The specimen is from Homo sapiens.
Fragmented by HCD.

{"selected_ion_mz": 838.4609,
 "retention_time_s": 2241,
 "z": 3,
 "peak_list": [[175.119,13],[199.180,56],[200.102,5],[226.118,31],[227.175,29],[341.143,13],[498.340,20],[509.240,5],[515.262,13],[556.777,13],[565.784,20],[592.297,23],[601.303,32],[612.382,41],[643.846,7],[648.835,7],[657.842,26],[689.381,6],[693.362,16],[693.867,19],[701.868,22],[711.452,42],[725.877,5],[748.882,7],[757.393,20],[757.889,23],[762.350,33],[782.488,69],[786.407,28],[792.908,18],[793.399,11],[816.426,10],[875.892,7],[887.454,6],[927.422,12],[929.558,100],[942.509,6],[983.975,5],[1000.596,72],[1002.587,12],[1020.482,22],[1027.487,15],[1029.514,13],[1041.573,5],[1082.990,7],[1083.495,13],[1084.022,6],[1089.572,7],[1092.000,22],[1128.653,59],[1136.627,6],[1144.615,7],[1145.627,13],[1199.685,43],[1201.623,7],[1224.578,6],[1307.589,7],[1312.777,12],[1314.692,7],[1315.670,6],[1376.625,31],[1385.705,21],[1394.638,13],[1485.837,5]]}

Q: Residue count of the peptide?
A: The peptide is 24 residues long.

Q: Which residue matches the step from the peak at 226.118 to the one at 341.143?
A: Between the peaks lies a gap of 115.025, matching asparagine (N) with deamidation, for which the residue mass is 115.027.

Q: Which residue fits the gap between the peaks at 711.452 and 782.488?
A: The gap equals 71.036 and corresponds to alanine (A), which has a residue mass of 71.037.

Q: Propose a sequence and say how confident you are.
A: PQN(+0.98)GINHPGITALAQAFAVNPLLR
Certainty: 95%
Could also be: none close

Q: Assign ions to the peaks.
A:
175.12 → y1
498.34 → y4
612.38 → y5
711.45 → y6
782.49 → y7
929.56 → y8
1000.60 → y9
1128.65 → y10
1199.69 → y11
1312.78 → y12
1144.62 → y22^2
226.12 → b2
341.14 → b3
762.35 → b7
1029.51 → b10
515.26 → b10^2
565.78 → b11^2
601.30 → b12^2
1314.69 → b13
657.84 → b13^2
1385.71 → b14
693.36 → b14^2
757.39 → b15^2
792.91 → b16^2
556.78 → b11-H2O^2
592.30 → b12-H2O^2
648.84 → b13-H2O^2
748.88 → b15-NH3^2
199.18 → int(LL-CO)
200.10 → int(AQ)
227.18 → int(LL)
693.87 → b14^2 iso1
757.89 → b15^2 iso1

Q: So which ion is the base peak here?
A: Identity of m/z 929.558: y8 - the last 8 residues (FAVNPLLR), charge 1+.

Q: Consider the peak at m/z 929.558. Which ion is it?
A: Assignment for m/z 929.558: y8, i.e. the last 8 residues (FAVNPLLR), charge 1+.

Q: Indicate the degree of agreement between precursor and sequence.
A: Taking 838.4590 as the calculated m/z, the error equals +2.3 ppm.